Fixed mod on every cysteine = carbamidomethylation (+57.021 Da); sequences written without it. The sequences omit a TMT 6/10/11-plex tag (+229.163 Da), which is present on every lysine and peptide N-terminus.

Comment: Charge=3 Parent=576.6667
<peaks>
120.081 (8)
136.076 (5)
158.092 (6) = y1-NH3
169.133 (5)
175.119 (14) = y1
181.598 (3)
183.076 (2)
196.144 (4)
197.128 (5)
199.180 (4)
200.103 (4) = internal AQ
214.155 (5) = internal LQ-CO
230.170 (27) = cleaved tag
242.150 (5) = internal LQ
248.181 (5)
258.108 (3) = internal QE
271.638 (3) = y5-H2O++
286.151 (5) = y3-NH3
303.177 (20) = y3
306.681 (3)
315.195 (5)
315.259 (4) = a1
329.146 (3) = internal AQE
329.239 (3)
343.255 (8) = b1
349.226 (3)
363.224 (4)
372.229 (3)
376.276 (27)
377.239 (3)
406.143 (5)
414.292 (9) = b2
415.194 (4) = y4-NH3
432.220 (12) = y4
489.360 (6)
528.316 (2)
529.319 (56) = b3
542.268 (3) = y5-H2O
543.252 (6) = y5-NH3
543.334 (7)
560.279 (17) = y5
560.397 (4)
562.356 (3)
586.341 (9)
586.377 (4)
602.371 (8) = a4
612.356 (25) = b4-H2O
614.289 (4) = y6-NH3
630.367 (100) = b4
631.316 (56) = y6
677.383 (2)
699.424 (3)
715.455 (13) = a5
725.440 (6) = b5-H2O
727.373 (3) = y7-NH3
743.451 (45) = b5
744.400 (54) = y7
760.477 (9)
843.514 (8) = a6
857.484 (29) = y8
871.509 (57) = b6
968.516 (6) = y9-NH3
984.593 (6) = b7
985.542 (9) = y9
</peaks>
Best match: LADTLQILAQEGAR (prob. 99%)
Modified residues: only the fixed ones; Precursor error: +0.1 ppm; Explained intensity: 81%; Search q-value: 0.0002; Organism: Rattus norvegicus; Measured neutral mass: 1726.978 Da; Residues the ladder does not order: G12-A13

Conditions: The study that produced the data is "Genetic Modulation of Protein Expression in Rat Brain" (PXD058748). This sample is of Rattus norvegicus origin. Sample details: material: whole brain. Proteins were digested with trypsin. The instrument in this experiment was Orbitrap Fusion; ions were fragmented by HCD.